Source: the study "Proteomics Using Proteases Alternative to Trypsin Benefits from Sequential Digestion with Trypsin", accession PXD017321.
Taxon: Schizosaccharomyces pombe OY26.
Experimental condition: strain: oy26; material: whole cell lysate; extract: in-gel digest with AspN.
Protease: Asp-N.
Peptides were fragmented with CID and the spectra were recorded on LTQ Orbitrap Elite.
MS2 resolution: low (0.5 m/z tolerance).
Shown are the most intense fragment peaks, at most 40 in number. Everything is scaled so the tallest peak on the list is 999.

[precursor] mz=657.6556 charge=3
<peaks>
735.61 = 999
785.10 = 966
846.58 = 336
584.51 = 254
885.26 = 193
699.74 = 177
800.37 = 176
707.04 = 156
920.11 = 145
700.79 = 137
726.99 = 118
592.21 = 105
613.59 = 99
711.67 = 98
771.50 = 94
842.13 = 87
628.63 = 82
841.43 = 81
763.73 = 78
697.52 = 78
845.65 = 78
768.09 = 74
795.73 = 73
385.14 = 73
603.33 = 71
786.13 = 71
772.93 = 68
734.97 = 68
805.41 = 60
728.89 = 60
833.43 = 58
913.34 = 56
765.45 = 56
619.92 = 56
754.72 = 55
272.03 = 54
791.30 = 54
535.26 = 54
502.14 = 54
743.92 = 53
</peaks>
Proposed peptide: DSSIVGVMIESHINEGRQ 99%
Elemental formula: C81H135N25O30S
Precursor mass error: -3.9 ppm
Matched intensity: 52%
Taxon: Schizosaccharomyces pombe
Neutral mass: 1969.945 Da
Residues whose order the peaks leave open: D1-S2, V7-M8, E10-H12, N14-Q18
Ions assigned: y13²⁺ at 735.61, y14²⁺ at 785.10, y16²⁺ at 885.26, y12²⁺ at 707.04, y10²⁺ at 592.21, b8-H2O at 771.50, b12²⁺ at 628.63, y15²⁺ at 841.43, b4-H2O at 385.14, y5 at 603.33, b3-H2O at 272.03, y9²⁺ at 535.26, b5 at 502.14